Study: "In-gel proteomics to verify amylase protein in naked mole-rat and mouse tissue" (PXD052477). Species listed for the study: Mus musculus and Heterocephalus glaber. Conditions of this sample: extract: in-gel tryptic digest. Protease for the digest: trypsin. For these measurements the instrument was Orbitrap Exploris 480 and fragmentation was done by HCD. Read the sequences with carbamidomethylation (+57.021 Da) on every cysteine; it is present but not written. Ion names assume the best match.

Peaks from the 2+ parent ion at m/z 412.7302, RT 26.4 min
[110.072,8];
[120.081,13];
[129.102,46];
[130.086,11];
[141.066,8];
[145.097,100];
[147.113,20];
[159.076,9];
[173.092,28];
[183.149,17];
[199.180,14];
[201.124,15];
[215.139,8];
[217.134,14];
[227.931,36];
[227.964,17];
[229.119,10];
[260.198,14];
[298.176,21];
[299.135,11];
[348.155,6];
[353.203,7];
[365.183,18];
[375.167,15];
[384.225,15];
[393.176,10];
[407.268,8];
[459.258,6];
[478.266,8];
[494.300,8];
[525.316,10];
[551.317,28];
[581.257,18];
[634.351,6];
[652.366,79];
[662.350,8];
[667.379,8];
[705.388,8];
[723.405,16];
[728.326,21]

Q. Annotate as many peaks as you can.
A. {"120.081": "immonium F", "129.102": "y1-H2O", "130.086": "y1-NH3", "141.066": "TG-H2O internal", "145.097": "a2", "147.113": "y1", "159.076": "TG internal", "173.092": "b2", "260.198": "y2", "353.203": "y7-H2O++", "393.176": "TGSF internal", "407.268": "y3", "494.300": "y4", "551.317": "y5", "634.351": "y6-H2O", "652.366": "y6", "705.388": "y7-H2O", "723.405": "y7"}

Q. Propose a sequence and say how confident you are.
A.
#1 TATGSFLK (99%)

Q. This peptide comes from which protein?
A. Bifunctional phosphoribosylaminoimidazole carboxylase/phosphoribosylaminoimidazole succinocarboxamide synthetase (PAICS, A0A0P6JDL8, Heterocephalus glaber), residues 103 to 110.

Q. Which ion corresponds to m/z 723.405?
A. That peak, m/z 723.405, is y7: the last 7 residues (ATGSFLK), charge 1+.